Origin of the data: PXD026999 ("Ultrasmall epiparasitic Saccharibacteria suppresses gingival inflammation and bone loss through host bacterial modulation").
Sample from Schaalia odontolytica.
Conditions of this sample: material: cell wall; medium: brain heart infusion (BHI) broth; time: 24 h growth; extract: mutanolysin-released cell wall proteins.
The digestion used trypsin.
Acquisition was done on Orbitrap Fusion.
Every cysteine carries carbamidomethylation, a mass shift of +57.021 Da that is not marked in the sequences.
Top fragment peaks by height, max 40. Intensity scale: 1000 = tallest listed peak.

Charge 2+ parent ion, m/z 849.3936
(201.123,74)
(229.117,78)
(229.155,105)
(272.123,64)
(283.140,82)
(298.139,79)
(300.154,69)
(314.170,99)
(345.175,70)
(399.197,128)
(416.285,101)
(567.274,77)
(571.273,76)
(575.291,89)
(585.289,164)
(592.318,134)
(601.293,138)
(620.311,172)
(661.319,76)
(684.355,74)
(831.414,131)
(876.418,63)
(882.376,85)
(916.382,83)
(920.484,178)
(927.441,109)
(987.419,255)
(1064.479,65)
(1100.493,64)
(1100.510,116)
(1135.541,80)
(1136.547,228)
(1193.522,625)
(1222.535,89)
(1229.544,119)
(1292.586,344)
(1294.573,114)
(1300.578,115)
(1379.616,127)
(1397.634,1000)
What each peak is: 916.38: y8, 987.42: y9 +A, 1100.51: y10 +I, 1229.54: y11 +E, 1300.58: y12 +A, 1397.63: y13 +P, 1379.62: y13-H2O, 283.14: b4-H2O, 298.14: internal PAE, 314.17: internal AEI
Candidates, best first:
#1 AGATPAEIAEQHGMEVS, probability 0.90
Chemical formula: C70H112N20O27S; Theoretical neutral mass: 1696.7726 Da; Precursor mass error: -0.0 ppm; Intensity explained: 35%; Cleavages seen: 6 of 16; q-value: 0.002; Specificity: one end was not made by the enzyme